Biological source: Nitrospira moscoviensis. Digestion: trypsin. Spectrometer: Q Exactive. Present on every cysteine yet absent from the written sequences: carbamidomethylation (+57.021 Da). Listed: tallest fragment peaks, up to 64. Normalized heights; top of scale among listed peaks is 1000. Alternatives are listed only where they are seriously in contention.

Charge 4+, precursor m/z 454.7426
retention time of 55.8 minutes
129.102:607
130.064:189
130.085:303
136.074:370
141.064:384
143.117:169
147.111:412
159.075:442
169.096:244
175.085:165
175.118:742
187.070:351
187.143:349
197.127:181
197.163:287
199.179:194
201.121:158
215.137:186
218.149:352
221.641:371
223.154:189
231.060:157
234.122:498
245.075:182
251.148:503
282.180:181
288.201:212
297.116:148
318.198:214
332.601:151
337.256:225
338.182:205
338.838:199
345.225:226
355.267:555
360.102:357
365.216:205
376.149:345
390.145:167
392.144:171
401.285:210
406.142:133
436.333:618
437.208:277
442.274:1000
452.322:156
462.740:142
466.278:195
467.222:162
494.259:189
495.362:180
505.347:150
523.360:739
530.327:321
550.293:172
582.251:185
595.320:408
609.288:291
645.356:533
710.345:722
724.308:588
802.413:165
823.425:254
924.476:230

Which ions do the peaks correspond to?
- y1-H2O, 129.10
- y1-NH3, 130.09
- imm. Y, 136.07
- y1, 147.11
- a2, 159.08
- b2, 187.07
- b4, 437.21
- y7++, 462.74
- y3, 466.28
- b5, 550.29
- y4, 595.32
- b6-H2O, 645.36
- y5, 710.35
- y6, 823.43
- y7, 924.48

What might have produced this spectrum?
1) GELHLIGATTLDEYRK - 0.99
Looks chimeric with: KILPALDDEFAK [z=3] - y2 218.15, b3 355.27, y3 365.22, b4 452.32, y4 494.26, b5 523.36, y5 609.29, y6 724.31